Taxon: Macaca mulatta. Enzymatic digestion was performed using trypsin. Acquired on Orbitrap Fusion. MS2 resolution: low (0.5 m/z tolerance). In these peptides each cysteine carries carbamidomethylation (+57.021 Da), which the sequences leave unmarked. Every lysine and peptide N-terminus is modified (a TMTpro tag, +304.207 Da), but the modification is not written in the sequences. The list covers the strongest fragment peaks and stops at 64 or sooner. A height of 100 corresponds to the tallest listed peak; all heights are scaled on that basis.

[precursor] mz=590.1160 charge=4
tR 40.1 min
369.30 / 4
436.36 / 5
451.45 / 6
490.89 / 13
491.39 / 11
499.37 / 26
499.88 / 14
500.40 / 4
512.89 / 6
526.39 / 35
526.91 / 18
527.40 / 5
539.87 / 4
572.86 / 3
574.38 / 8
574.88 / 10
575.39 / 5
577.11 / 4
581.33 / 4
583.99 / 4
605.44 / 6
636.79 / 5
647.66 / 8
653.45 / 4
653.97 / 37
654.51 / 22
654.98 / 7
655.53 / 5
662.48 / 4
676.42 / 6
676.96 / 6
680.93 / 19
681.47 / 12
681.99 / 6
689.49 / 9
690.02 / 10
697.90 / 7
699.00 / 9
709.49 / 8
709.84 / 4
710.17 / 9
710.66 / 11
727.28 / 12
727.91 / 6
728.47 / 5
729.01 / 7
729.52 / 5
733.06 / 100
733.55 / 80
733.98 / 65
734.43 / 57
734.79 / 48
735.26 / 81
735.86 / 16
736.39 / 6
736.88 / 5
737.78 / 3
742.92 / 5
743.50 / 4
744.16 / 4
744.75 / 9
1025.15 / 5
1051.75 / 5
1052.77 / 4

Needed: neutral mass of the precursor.
The calculation (m/z − 1.00728) × 4 returns 2356.435 Da.

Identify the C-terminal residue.
Lysine, i.e. K.

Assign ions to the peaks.
451.45 [y1], 490.89 [b3++], 499.37 [y3++], 526.39 [b4++], 574.88 [b5++], 605.44 [y5++], 653.97 [y6++], 689.49 [y7++], 709.49 [a1], 1051.75 [b4], 1052.77 [b4 isotope]

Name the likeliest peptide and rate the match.
KNEAPPDNKK 98%

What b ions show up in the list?
b3, b4 and b5.

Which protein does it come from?
Choline transporter-like protein (SLC44A4, F7EZR6), residues 698 to 707; number of other genes with the same peptide: 1.

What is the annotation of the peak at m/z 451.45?
m/z 451.45, ion y1, the last residue (K), charge 1+.

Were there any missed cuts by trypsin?
The sequence shows 2: after K1 and K9.